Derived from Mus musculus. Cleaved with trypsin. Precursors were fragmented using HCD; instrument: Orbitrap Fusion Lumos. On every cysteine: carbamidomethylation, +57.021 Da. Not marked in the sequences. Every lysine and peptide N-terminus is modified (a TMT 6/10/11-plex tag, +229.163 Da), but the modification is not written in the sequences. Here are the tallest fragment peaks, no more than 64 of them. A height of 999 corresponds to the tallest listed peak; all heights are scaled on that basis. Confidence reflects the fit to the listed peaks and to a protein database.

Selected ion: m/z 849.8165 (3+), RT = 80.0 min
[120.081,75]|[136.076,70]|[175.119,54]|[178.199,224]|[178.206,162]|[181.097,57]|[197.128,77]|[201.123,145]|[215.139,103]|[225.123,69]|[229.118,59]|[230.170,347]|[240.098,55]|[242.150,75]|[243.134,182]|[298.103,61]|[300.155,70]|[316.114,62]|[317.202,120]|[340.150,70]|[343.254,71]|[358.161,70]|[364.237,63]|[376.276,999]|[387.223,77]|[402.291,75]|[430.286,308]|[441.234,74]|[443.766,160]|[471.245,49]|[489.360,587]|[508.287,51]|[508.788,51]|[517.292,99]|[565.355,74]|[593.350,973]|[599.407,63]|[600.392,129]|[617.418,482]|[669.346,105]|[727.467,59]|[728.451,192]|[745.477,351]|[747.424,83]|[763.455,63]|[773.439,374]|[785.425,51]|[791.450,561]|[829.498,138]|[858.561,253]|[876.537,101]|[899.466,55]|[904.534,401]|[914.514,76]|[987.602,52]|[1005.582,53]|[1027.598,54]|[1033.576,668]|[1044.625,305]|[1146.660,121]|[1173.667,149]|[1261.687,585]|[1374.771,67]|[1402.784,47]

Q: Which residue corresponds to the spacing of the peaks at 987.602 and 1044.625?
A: They sit 57.023 apart, and that matches glycine (G) (residue mass 57.021).

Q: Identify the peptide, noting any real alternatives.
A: SIYPTLEIDIEGELQQLK [0.99]

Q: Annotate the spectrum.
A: 136.08 [imm(Y)], 197.13 [int TL-H2O], 201.12 [int ID-CO], 215.14 [int TL], 225.12 [int LE-H2O], 229.12 [int ID], 230.17 [intact tag], 242.15 [int LQ], 243.13 [int LE], 298.10 [int EGE-H2O], 300.16 [int IEG], 316.11 [int EGE], 317.20 [b1], 340.15 [int EID-H2O], 358.16 [int EID], 376.28 [y1], 402.29 [a2], 430.29 [b2], 441.23 [int PTLE], 471.25 [int LEID], 489.36 [y2], 565.36 [a3], 593.35 [b3], 599.41 [y3-H2O], 600.39 [y3-NH3], 617.42 [y3], 669.35 [int PTLEID], 727.47 [y4-H2O], 728.45 [y4-NH3], 745.48 [y4], 763.46 [a5], 773.44 [b5-H2O], 791.45 [b5], 858.56 [y5], 876.54 [a6], 904.53 [b6], 987.60 [y6], 1005.58 [a7], 1027.60 [y7-NH3], 1033.58 [b7], 1044.63 [y7], 1146.66 [b8], 1173.67 [y8], 1261.69 [b9], 1374.77 [b10]

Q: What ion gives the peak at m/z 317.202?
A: m/z 317.202 represents b1, namely the first residue (S), charge 1+.